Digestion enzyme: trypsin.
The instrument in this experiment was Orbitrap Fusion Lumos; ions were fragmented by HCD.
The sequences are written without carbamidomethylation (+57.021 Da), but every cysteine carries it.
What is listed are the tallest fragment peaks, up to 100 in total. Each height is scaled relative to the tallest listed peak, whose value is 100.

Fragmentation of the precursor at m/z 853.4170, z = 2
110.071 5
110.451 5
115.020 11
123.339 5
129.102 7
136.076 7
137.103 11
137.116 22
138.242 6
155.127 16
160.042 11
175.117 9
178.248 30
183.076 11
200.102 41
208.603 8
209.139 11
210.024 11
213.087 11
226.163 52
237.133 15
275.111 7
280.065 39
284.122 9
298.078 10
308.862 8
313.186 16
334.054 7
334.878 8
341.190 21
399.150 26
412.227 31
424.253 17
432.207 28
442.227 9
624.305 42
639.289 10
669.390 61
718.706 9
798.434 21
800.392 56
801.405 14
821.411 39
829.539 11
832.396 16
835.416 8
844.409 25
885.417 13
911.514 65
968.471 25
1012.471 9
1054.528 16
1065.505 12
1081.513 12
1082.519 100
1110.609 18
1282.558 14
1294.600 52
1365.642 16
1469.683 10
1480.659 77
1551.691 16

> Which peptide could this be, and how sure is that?
GTVR[Label:13C(6)15N(4)]PANDFNPDADAK[Label:13C(6)15N(2)] 99%

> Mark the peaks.
155.127,y1 +K[Label:13C(6)15N(2)]
226.163,y2 +A
341.190,y3 +D
412.227,y4 +A
624.305,y6 +PD
885.417,y8 +FN
424.253,b4
821.411,b8
968.471,b9 +F
1082.519,b10 +N
1294.600,b12 +PD
1365.642,b13 +A
1480.659,b14 +D
1551.691,b15 +A
137.116,y1-H2O
209.139,y2-NH3
1065.505,b10-NH3
639.289,b12-NH3++
1054.528,a10
844.409,precursor-H2O++
213.087,int. PD
284.122,int. PDA
399.150,int. PDAD

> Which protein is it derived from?
Annexin A6 (ANXA6, P08133), residues 355 to 370.

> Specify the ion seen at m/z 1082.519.
The signal at m/z 1082.519 is annotated b10: the first 10 residues (GTVRPANDFN), charge 1+.

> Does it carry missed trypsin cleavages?
No, none.